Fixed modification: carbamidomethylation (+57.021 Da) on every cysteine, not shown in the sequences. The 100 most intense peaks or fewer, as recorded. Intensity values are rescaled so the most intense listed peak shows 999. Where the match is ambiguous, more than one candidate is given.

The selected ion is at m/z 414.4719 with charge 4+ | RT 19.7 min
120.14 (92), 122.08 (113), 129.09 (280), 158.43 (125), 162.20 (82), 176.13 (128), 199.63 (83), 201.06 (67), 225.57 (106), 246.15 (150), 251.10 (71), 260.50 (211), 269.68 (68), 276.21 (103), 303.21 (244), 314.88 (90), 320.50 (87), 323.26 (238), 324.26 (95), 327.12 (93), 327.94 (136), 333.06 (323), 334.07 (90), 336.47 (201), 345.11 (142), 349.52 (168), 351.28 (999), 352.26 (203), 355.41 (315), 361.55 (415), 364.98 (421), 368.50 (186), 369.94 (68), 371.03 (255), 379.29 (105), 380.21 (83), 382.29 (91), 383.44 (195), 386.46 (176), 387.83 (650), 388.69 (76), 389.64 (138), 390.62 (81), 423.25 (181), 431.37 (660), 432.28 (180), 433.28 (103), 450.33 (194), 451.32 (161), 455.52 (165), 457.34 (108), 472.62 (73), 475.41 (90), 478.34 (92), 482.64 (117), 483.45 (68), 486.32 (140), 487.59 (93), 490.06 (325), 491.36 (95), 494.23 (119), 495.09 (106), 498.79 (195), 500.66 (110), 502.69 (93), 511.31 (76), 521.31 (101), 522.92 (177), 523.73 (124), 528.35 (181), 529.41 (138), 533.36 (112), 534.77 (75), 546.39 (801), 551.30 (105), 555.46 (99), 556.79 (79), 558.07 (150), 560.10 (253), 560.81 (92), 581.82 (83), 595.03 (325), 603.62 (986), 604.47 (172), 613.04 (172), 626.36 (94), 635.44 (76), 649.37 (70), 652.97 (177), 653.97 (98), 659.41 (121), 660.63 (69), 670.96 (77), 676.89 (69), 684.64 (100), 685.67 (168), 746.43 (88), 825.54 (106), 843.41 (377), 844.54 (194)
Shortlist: {"(fo)-KGHVSFKPSLDQQR": "50%", "K(fo)GHVSFKPSLDQQR": "25%"}
Neutral mass: 1653.858 Da
Peaks accounted for for the first candidate: b3 351.28, y10^2+ 603.62, y4 546.39, y3 431.37, y7 843.41, b9-H2O^2+ 490.06, b9^3+ 333.06, y9^2+ 560.10, y2 303.21, a3 323.26, b3 isotope 352.26, b4 450.33, y7 isotope 844.54, y4-H2O 528.35, y11^2+ 652.97, b11^2+ 613.04, b8^2+ 455.52, y8^2+ 486.32, b3^2+ 176.13, y5 659.41, b10^2+ 555.46, immonium F 120.14, y6 746.43, b12^2+ 676.89

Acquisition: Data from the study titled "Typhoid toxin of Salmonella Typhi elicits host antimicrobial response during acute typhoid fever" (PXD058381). The sample comes from Homo sapiens. Sample details: material: blood plasma, immunodepleted of 14 abundant proteins. Proteins were digested with trypsin. The spectra come from LTQ Orbitrap Elite, and fragmentation was by CID. Fragment tolerance: 0.5 m/z.